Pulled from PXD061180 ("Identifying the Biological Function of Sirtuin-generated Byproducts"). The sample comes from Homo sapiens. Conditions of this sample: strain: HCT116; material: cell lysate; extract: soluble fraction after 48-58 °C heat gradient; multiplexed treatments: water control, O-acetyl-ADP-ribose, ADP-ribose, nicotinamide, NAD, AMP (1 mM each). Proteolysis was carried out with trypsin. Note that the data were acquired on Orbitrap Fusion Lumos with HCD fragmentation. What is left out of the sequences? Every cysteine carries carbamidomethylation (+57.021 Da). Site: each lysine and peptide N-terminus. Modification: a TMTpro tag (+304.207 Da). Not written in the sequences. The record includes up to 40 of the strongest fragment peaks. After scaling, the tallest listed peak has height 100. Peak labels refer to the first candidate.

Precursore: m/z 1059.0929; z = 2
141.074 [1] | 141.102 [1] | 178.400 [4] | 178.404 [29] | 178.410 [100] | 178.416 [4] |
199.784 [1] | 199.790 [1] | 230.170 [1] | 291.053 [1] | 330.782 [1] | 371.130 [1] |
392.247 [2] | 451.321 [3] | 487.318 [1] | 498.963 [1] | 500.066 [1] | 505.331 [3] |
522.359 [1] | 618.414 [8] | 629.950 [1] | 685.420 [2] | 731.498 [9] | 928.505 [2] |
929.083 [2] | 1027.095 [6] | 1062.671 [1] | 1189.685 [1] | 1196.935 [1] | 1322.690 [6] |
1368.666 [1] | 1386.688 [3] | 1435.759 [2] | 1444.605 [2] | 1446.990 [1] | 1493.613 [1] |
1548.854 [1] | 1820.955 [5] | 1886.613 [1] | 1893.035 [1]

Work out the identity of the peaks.
- b1, 392.247
- y1, 451.321
- b2-H2O, 487.318
- b2, 505.331
- y2, 522.359
- b3, 618.414
- y3, 685.420
- b4, 731.498
- y5, 928.505
- prec-CH4SO 2+, 1027.095
- b8, 1189.685
- y9-CH4SO, 1322.690
- y9-H2O, 1368.666
- y9, 1386.688
- y11-CH4SO, 1548.854

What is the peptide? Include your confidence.
SLLLPVM(ox)DQDYAK
Conf.: 0.98

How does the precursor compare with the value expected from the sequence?
The error is -1.1 ppm relative to the theoretical m/z of 1059.0940.